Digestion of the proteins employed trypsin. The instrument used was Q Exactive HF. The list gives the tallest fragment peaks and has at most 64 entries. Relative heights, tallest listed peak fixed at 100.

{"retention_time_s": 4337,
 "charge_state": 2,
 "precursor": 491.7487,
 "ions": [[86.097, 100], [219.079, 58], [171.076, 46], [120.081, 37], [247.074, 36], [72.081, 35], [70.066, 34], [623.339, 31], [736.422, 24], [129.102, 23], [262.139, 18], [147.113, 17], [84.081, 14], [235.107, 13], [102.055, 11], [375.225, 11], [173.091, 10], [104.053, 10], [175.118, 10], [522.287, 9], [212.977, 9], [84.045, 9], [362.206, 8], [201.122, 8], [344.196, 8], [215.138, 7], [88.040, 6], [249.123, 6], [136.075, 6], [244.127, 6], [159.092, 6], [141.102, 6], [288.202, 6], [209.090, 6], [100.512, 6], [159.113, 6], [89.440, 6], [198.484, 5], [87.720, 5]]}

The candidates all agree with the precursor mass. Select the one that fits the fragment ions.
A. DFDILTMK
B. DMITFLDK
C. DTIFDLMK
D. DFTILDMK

B

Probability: 99%
Peak identities:
84.08 immonium K-NH3
86.10 immonium L/I
88.04 a1
104.05 immonium M
120.08 immonium F
129.10 y1-H2O
147.11 y1
215.14 internal IT
219.08 a2
244.13 y2-H2O
247.07 b2
249.12 internal TF
262.14 y2
344.20 internal ITF-H2O
362.21 internal ITF
375.23 y3
522.29 y4
623.34 y5
736.42 y6